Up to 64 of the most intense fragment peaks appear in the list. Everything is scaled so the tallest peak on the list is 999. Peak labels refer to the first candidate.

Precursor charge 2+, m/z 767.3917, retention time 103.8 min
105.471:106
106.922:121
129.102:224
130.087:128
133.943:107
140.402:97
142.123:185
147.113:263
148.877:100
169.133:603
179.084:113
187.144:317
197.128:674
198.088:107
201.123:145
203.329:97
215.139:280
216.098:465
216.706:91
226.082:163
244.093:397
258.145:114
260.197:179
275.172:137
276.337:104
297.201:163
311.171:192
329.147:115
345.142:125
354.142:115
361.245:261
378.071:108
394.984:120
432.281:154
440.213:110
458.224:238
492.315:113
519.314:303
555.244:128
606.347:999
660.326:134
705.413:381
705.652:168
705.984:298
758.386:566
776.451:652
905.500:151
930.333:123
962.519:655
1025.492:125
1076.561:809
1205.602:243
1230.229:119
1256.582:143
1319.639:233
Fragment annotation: {"y1+ +K": 147.11, "y2+ +L": 260.20, "y3+ +T": 361.25, "y4+ +A": 432.28, "y5+ +S": 519.31, "y6+ +S": 606.35, "y7+ +V": 705.41, "y8+ +A": 776.45, "y9+ +E": 905.50, "y10+ +G": 962.52, "y11+ +N": 1076.56, "y12+ +E": 1205.60, "y13+ +N": 1319.64, "y13++": 660.33, "b2+ +LT": 215.14, "b4+ +NE": 458.22, "y1-H2O+": 129.10, "y1-NH3+": 130.09, "b2-H2O+": 197.13, "b3-H2O+": 311.17, "b4-H2O+": 440.21, "b5-NH3+": 555.24, "b13-H2O+": 1256.58, "a2+": 187.14, "parent-H2O++": 758.39, "TN-H2O internal": 198.09, "TN internal": 216.10, "NE-H2O internal": 226.08, "NE internal": 244.09, "AVS internal": 258.15, "TNE internal": 345.14}
Interpretation: LTNENGEAVSSATLK (prob. 99%)
PTMs: none; Elemental formula: C63H108N18O26; Theoretical neutral mass: 1532.7682 Da; Precursor error: +0.4 ppm; Share of listed intensity explained: 73%; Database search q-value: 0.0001; Taxon: Brugia malayi; Neutral mass: 1532.769 Da

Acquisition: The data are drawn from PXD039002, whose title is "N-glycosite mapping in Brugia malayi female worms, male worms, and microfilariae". The specimen is from Brugia malayi. Experimental condition: material: whole worms; time: adult male; treatment: PNGase F deglycosylation in 18O water; extract: total tryptic peptides (no enrichment). For digestion, trypsin was used. The mass spectrometer was Q Exactive.